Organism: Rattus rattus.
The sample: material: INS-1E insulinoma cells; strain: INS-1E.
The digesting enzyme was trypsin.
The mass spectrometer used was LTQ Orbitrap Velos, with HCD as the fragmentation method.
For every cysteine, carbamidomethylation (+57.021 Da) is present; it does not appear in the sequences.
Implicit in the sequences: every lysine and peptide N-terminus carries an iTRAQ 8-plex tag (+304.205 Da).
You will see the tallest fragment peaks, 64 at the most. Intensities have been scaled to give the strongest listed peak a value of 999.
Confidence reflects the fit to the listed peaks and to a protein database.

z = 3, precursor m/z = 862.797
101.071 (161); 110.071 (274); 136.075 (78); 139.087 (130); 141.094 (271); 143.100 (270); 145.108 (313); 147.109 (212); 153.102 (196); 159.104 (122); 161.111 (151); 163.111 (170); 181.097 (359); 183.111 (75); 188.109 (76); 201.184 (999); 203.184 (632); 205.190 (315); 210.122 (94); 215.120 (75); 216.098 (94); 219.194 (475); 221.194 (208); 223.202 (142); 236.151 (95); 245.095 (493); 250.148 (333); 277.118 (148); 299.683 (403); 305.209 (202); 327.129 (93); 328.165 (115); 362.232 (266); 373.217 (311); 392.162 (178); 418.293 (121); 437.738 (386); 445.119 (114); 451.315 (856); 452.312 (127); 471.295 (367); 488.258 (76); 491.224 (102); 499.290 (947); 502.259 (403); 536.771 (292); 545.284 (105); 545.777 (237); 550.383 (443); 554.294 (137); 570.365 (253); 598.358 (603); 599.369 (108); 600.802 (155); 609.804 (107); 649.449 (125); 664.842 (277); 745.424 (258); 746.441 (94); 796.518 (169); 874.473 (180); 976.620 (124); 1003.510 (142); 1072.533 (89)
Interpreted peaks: imm. Q (101.071); imm. H (110.071); internal SQ (216.098); internal PM[Oxidation] (245.095); b2^2+ (250.148); internal FE (277.118); b3^2+ (299.683); cleaved tag (305.209); b1 (362.232); b4^2+ (373.217); internal PM[Oxidation]F (392.162); b5^2+ (437.738); y1 (451.315); y1 isotope (452.312); a2 (471.295); internal PM[Oxidation]FV (491.224); b2 (499.290); b6^2+ (502.259); b7-H2O^2+ (536.771); b7^2+ (545.777); y2 (550.383); a3 (570.365); b3 (598.358); b3 isotope (599.369); b8-H2O^2+ (600.802); b8^2+ (609.804); y3 (649.449); b4 (745.424); y4 (796.518); b5 (874.473); y6-CH4SO (976.620); b6 (1003.510); b7-H2O (1072.533)
Possible sequences:
  GHVFEESQVAGTPM[Oxidation]FVVK (99%)
Formula: C103[13C]14H184N28[15N]2O33S
Calculated mass: 2585.3773 Da
Share of listed intensity explained: 59%
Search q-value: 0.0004
Order not shown by the fragments: V9-M14